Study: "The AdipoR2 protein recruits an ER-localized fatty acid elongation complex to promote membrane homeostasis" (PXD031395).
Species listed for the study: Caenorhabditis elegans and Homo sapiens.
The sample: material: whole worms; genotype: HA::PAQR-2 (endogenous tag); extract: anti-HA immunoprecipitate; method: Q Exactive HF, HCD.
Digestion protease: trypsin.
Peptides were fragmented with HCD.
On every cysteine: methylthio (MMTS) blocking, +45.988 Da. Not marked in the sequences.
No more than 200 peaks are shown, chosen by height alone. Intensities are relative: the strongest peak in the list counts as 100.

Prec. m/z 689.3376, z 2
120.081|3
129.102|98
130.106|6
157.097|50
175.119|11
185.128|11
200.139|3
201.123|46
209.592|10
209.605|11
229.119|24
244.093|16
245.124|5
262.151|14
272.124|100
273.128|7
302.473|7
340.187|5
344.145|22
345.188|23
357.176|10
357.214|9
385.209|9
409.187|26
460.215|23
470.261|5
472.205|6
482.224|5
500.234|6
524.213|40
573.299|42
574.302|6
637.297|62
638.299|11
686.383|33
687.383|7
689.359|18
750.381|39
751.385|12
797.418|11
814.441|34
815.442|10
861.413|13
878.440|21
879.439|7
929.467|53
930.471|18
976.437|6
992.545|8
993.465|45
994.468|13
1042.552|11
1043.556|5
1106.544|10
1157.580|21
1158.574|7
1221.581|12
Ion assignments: y1 +R at 175.119 | y2 +S at 262.151 | y3 +M(+15.99) at 409.187 | y4 +D at 524.213 | y5 +L at 637.297 | y6 +L at 750.381 | y7 +Q at 878.440 | y8 +D at 993.465 | y9 +L at 1106.544 | y10 +D at 1221.581 | b2 +GV at 157.097 | b3 +D at 272.124 | b4 +L at 385.209 | b5 +D at 500.234 | y2-NH3 at 245.124 | y3-CH4SO at 345.188 | y4-CH4SO at 460.215 | y5-CH4SO at 573.299 | y6-CH4SO at 686.383 | y7-CH4SO at 814.441 | y7-NH3 at 861.413 | y8-CH4SO at 929.467 | y8-NH3 at 976.437 | y9-CH4SO at 1042.552 | y10-CH4SO at 1157.580 | b5-H2O at 482.224 | a2 at 129.102 | a4 at 357.214 | internal-DL-CO at 201.123 | internal-DL at 229.119 | internal-DQ at 244.093 | internal-DLD at 344.145 | internal-LDQ at 357.176 | internal-LDQL at 470.261 | internal-DLDQ at 472.205 | a2 M+1 at 130.106 | b3 M+1 at 273.128 | y5-CH4SO M+1 at 574.302 | y5 M+1 at 638.299 | y6-CH4SO M+1 at 687.383 | y6 M+1 at 751.385 | y7-CH4SO M+1 at 815.442 | y7 M+1 at 879.439 | y8-CH4SO M+1 at 930.471 | y8 M+1 at 994.468 | y9-CH4SO M+1 at 1043.556 | y10-CH4SO M+1 at 1158.574
Putative peptide: GVDLDQLLDM(+15.99)SR - high, 99%
Mods: oxidation on M10; Theoretical neutral mass: 1376.6606 Da; Explained intensity: 92%; Bond coverage: 10 of 11; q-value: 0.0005; Protein's organism: Caenorhabditis elegans; Precursor neutral mass: 1376.661 Da; Order not shown by the fragments: G1-V2